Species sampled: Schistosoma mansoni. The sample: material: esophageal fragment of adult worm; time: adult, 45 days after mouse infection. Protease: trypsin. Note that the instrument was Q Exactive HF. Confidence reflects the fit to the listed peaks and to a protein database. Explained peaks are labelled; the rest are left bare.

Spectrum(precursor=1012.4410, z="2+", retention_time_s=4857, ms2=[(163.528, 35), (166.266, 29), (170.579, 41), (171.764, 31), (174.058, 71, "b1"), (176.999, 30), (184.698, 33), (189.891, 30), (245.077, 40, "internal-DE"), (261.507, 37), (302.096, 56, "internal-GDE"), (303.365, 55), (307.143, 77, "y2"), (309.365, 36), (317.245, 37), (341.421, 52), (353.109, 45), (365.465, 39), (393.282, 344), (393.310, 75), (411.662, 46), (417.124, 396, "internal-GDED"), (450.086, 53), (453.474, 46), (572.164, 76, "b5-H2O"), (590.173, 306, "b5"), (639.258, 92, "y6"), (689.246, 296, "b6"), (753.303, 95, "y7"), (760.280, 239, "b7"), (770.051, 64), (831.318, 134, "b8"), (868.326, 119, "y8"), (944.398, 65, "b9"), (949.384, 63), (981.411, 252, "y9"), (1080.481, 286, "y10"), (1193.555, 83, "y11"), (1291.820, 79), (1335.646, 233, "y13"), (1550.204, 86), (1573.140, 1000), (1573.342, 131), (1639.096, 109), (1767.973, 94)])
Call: [+42.0106]-MGDEDVAALVIDNGSGMC[+57.0215]K [99%]
Mods: acetylation on the N-terminus and carbamidomethylation on C18; Formula: C81H134N22O32S3; Intensity explained: 52%; Bond coverage: 11 of 18; Protein: Putative actin (G4VLW1); Taxon: Schistosoma mansoni